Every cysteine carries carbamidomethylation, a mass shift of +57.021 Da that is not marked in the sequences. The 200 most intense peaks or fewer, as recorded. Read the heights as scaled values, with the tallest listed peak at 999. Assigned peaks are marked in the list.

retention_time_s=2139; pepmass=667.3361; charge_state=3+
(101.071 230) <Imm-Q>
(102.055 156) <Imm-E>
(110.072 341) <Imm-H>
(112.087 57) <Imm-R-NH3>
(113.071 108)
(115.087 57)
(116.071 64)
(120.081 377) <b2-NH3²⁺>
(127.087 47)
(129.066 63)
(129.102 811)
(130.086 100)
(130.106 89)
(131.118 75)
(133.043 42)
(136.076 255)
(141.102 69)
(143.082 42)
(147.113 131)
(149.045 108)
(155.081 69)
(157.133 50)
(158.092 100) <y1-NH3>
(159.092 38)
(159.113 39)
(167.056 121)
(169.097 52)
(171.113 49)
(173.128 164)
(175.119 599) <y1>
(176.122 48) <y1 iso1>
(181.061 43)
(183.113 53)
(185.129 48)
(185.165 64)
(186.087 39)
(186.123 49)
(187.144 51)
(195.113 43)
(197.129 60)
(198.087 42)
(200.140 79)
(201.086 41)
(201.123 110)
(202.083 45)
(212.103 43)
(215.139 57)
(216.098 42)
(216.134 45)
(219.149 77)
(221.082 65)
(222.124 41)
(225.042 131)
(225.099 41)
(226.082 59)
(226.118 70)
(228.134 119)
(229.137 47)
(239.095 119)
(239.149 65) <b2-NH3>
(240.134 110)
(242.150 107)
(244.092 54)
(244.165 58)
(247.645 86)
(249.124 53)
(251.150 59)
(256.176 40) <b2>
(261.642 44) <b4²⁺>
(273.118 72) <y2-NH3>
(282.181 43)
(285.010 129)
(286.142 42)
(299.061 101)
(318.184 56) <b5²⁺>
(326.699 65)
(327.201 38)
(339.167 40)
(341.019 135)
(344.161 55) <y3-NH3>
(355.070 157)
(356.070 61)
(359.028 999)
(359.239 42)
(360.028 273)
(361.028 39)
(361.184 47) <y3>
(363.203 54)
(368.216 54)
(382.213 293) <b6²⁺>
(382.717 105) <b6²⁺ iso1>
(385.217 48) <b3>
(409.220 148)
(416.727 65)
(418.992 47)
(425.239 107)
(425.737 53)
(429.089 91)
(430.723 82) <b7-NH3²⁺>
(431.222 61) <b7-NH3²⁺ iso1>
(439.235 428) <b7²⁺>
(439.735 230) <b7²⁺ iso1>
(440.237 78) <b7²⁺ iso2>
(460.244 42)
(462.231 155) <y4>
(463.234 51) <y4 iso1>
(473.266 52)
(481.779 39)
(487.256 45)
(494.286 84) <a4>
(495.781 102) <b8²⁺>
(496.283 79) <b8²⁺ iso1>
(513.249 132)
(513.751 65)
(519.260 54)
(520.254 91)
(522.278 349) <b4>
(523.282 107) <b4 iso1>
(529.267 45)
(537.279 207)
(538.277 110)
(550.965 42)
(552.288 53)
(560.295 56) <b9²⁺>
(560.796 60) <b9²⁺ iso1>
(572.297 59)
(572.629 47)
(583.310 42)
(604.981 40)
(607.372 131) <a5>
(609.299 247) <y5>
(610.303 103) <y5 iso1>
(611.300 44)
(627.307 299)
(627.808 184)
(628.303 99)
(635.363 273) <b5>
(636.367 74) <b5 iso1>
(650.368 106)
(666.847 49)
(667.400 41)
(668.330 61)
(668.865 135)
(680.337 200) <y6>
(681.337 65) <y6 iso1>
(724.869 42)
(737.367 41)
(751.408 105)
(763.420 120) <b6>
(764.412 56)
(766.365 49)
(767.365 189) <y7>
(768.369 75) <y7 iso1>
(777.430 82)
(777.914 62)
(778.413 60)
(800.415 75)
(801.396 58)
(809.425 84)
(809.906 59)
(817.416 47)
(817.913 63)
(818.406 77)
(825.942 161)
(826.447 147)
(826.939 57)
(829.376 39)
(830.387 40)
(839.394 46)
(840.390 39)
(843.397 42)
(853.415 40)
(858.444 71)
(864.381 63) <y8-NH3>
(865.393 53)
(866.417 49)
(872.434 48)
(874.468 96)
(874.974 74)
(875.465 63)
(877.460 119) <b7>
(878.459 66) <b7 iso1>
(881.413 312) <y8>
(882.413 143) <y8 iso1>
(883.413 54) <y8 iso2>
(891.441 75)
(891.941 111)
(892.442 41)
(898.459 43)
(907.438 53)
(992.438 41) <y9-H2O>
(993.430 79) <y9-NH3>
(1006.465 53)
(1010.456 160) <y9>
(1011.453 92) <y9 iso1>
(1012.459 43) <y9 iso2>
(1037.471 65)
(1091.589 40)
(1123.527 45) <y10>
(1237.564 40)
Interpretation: VREHLQNLENSAFTADR (99%)
Chemical formula: C84H134N28O29
Monoisotopic mass: 1998.9872 Da
Protein match: Ubiquitin carboxyl-terminal hydrolase 3 (USP3, Q9Y6I4)
Observed mass: 1998.986 Da
Order not shown by the fragments: V1-R2, A15-D16

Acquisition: Species: Homo sapiens. Experimental condition: material: peripheral blood mononuclear cells; treatment: inflammatory stimulation; extract: nuclear proteins; method: Q Exactive LC-MS/MS. The protease here was trypsin. The data were collected using HCD fragmentation.